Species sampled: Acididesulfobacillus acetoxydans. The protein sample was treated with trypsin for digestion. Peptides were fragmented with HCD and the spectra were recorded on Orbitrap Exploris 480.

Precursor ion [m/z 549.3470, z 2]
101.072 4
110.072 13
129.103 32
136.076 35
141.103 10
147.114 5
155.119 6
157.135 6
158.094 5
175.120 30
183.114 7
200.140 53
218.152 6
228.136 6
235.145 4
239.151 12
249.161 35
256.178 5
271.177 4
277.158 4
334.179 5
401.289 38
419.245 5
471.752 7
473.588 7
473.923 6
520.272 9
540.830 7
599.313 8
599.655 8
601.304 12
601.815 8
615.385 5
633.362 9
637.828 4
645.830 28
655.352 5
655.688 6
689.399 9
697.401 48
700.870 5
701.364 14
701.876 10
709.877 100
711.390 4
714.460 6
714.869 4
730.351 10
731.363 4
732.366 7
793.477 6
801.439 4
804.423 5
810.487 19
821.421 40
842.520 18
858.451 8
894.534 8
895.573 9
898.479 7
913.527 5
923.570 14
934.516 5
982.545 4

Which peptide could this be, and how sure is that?
VRQVVDLIR
Estimated probability: 0.99

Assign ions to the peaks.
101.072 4 imm. Q
110.072 13 none
129.103 32 none
136.076 35 none
141.103 10 none
147.114 5 none
155.119 6 none
157.135 6 none
158.094 5 y1-NH3
175.120 30 y1
183.114 7 none
200.140 53 none
218.152 6 none
228.136 6 none
235.145 4 none
239.151 12 b2-NH3
249.161 35 none
256.178 5 b2
271.177 4 y2-NH3
277.158 4 none
334.179 5 none
401.289 38 y3
419.245 5 none
471.752 7 none
473.588 7 none
473.923 6 none
520.272 9 none
540.830 7 p-NH3++
599.313 8 none
599.655 8 none
601.304 12 none
601.815 8 none
615.385 5 y5
633.362 9 none
637.828 4 none
645.830 28 none
655.352 5 none
655.688 6 none
689.399 9 none
697.401 48 b6
700.870 5 none
701.364 14 none
701.876 10 none
709.877 100 none
711.390 4 none
714.460 6 y6
714.869 4 none
730.351 10 none
731.363 4 none
732.366 7 none
793.477 6 none
801.439 4 none
804.423 5 none
810.487 19 b7
821.421 40 none
842.520 18 y7
858.451 8 none
894.534 8 none
895.573 9 a8
898.479 7 none
913.527 5 none
923.570 14 b8
934.516 5 none
982.545 4 none